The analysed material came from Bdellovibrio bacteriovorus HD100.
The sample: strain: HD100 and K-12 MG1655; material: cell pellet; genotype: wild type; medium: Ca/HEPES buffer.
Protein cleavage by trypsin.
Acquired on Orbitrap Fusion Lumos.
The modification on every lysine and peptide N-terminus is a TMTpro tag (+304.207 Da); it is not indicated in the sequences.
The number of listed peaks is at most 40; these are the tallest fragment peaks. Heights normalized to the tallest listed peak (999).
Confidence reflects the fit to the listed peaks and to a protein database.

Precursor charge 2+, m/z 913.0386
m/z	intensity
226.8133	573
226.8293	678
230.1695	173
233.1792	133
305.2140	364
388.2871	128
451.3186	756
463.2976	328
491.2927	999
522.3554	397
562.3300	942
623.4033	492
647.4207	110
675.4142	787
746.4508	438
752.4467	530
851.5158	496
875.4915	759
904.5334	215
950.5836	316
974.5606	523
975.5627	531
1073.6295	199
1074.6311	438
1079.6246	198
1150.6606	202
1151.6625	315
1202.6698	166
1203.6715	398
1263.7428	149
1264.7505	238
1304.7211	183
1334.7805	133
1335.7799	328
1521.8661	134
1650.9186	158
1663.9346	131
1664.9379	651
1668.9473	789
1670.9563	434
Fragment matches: 451.32 -> y1+ | 522.36 -> y2+ | 623.40 -> y3+ | 752.45 -> y4+ | 851.52 -> y5+ | 950.58 -> y6+ | 1079.62 -> y7+ | 1150.66 -> y8+ | 1263.74 -> y9+ | 1334.78 -> y10+ | 491.29 -> b1+ | 562.33 -> b2+ | 675.41 -> b3+ | 746.45 -> b4+ | 875.49 -> b5+ | 974.56 -> b6+ | 1073.63 -> b7+ | 1202.67 -> b8+ | 463.30 -> a1+ | 647.42 -> a3+ | 305.21 -> intact tag | 975.56 -> b6+ M+1
Call: WALAEVVETAK
Chance of being right: 99%
Modified residues: only the fixed ones | Formula: C72[13C]14H139N15[15N]4O23 | Theoretical neutral mass: 1824.0642 Da | Precursor mass error: -0.9 ppm | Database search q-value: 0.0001 | Species: Bdellovibrio bacteriovorus | Observed mass: 1824.063 Da | Order not fixed by the main ion series: none